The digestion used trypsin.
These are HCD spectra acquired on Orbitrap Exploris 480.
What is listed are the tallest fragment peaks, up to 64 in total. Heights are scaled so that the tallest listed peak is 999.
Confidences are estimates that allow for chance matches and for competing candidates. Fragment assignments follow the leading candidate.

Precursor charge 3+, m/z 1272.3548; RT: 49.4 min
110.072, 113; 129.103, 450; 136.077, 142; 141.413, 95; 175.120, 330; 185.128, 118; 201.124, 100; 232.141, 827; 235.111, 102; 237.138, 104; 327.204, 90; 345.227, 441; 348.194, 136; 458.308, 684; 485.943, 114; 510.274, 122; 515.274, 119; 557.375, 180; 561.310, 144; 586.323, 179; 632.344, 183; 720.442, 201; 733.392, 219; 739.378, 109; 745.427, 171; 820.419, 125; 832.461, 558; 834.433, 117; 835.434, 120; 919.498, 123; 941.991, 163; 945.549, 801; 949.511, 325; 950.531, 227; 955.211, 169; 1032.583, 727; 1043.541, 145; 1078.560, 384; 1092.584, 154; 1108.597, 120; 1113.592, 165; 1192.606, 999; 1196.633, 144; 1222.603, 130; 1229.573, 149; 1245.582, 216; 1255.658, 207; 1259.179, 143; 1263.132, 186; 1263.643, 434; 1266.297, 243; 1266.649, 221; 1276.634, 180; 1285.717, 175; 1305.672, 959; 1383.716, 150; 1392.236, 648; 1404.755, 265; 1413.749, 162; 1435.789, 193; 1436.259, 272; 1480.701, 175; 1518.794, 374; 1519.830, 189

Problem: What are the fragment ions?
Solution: {"136.077": "Y immonium", "175.120": "y1", "185.128": "int(IA)", "201.124": "b2", "232.141": "y2", "327.204": "int(VLN)", "345.227": "y3", "458.308": "y4", "515.274": "b5", "557.375": "y5", "586.323": "b6", "720.442": "y6", "733.392": "b7", "832.461": "b8", "941.991": "b20^2", "945.549": "b9", "949.511": "y8", "1032.583": "b10", "1078.560": "y9", "1092.584": "b23^2", "1192.606": "y10", "1255.658": "b26^2", "1266.649": "prec-17^3", "1285.717": "b13", "1305.672": "y11", "1383.716": "y27-17^2", "1392.236": "y27^2", "1404.755": "y12", "1413.749": "b15", "1518.794": "y13"}

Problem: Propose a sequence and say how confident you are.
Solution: SIAKDAFVISPGVGAQGGNLSDVLNVLNENDYVIIGR
Assignment confidence: 0.90

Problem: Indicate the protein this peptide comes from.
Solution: Orotidine 5'-phosphate decarboxylase (pyrF, Q6LZM2, Methanococcus maripaludis), residues 162 to 198.

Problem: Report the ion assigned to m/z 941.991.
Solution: The annotation at m/z 941.991 is b20^2, which stands for the first 20 residues (SIAKDAFVISPGVGAQGGNL), charge 2+.

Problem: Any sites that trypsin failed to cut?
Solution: Total missed: 1 (after K4).

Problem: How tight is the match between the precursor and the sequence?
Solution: The error is +13.7 ppm, given a calculated m/z of 1272.3373.